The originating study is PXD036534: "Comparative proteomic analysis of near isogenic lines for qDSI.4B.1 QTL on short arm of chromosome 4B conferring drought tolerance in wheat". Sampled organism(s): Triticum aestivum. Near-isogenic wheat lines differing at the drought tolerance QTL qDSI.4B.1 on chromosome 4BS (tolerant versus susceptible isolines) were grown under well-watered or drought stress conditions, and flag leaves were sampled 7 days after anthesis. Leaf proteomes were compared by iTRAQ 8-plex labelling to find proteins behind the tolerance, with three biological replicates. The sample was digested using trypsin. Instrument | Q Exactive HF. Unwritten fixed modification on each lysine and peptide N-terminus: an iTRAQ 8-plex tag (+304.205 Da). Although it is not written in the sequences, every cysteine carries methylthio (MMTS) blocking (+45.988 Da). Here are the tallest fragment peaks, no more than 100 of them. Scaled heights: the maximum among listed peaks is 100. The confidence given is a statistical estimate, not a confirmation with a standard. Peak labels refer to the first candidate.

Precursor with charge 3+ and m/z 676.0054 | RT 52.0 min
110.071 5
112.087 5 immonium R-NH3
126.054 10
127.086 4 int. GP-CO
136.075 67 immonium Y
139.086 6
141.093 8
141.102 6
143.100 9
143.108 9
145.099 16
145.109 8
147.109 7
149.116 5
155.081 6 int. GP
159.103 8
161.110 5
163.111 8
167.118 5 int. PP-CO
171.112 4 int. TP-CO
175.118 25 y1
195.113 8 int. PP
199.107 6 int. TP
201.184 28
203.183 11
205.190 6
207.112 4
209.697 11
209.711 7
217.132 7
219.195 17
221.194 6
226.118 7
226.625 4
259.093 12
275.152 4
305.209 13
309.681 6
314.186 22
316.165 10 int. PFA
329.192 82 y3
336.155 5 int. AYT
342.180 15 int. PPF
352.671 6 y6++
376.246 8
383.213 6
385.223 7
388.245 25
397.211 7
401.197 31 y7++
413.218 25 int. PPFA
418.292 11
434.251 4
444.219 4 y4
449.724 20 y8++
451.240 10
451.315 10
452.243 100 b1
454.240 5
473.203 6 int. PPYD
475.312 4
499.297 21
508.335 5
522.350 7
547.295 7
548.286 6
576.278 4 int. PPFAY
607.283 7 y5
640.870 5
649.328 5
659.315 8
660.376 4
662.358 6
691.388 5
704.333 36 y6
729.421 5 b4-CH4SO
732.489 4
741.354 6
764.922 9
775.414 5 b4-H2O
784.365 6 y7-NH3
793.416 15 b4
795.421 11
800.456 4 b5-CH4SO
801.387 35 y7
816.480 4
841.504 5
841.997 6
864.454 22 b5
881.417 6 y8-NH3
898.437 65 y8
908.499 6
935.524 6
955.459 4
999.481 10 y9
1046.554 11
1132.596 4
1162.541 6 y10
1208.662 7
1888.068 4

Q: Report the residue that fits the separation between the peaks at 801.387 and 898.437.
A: The spacing comes out at 97.050. That corresponds to proline (P), residue mass 97.053.

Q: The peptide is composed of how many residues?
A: 15 residues.

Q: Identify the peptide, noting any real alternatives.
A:
#1 M[Oxidation]PPFAYTPPPYDGPR (prob. 0.99)